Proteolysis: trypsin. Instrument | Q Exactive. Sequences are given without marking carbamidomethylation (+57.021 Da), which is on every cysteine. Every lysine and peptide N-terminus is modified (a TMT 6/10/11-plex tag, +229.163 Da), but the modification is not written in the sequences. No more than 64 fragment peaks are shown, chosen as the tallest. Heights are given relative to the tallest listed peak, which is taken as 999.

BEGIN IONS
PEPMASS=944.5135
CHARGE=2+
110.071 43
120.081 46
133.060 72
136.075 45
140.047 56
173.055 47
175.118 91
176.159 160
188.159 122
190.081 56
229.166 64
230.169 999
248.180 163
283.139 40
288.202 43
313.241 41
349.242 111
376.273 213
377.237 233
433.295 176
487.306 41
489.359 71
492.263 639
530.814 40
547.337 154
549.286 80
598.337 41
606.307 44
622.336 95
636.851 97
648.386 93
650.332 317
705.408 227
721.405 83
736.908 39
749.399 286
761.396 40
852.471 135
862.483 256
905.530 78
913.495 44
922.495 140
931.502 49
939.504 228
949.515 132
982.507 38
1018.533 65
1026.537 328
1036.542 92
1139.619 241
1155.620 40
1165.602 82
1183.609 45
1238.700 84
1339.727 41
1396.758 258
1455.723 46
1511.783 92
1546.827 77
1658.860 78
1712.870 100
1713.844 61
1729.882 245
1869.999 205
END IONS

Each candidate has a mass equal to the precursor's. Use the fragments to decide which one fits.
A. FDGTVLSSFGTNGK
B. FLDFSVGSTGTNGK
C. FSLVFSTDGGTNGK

Answer: A, FDGTVLSSFGTNGK.

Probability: 0.99
Peak annotations: 120.081 [immonium F], 173.055 [int. DG], 230.169 [whole tag], 349.242 [a1], 376.273 [y1], 377.237 [b1], 433.295 [y2], 492.263 [b2], 547.337 [y3], 549.286 [b3], 622.336 [a4], 648.386 [y4], 650.332 [b4], 705.408 [y5], 721.405 [a5], 749.399 [b5], 852.471 [y6], 862.483 [b6], 931.502 [b7-H2O], 939.504 [y7], 949.515 [b7], 1018.533 [b8-H2O], 1026.537 [y8], 1036.542 [b8], 1139.619 [y9], 1155.620 [a9], 1165.602 [b9-H2O], 1183.609 [b9], 1339.727 [y11], 1396.758 [y12], 1455.723 [b12], 1511.783 [y13]